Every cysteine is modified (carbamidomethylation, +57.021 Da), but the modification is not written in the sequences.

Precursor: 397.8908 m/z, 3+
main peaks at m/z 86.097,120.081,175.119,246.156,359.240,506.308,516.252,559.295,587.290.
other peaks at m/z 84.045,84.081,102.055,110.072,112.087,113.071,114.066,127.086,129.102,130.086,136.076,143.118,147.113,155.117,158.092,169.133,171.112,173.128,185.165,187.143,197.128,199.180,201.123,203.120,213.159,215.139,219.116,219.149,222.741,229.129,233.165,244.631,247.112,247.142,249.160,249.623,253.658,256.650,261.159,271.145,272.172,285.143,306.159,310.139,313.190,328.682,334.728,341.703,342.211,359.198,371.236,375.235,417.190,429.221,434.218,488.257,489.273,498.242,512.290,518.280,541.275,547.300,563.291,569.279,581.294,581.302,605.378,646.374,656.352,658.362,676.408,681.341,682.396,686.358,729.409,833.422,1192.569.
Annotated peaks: Imm-L/I 86.097, Imm-R-NH3 112.087, Imm-F 120.081, internal AV-CO 143.118, b3²⁺ 158.092, internal AV 171.112, y1 175.119, internal VF-CO 219.149, y2-NH3 229.129, internal FI-CO 233.165, y2 246.156, internal VF 247.142, b6-H2O²⁺ 249.623, y4²⁺ 253.658, internal FI 261.159, b7-H2O²⁺ 285.143, y3-NH3 342.211, y3 359.240, b5 429.221, a6 488.257, b6-H2O 498.242, y4 506.308, b6 516.252, y11²⁺ 518.280, a7 559.295, b7-H2O 569.279, b7 587.290, y5 605.378, a8 658.362, y6 676.408, b8 686.358, b9 833.422
Proposed peptides:
- RGTGGSAVFIAR [99%]
Error: -1.2 ppm; Intensity explained: 71%; Measured neutral mass: 1190.651 Da; Residues whose order the peaks leave open: G2-T3

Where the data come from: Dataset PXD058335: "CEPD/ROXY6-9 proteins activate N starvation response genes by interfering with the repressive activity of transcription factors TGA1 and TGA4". Species sampled: Arabidopsis thaliana. Sample conditions: strain: Col-0; material: root; treatment: biotin 150 µM, 1 h; extract: streptavidin pull-down of biotinylated proteins. Enzymatic digestion was performed using trypsin. Tandem mass spectra were obtained on Q Exactive HF. Processing: isotope clusters collapsed and converted to charge 1; other peaks left as measured.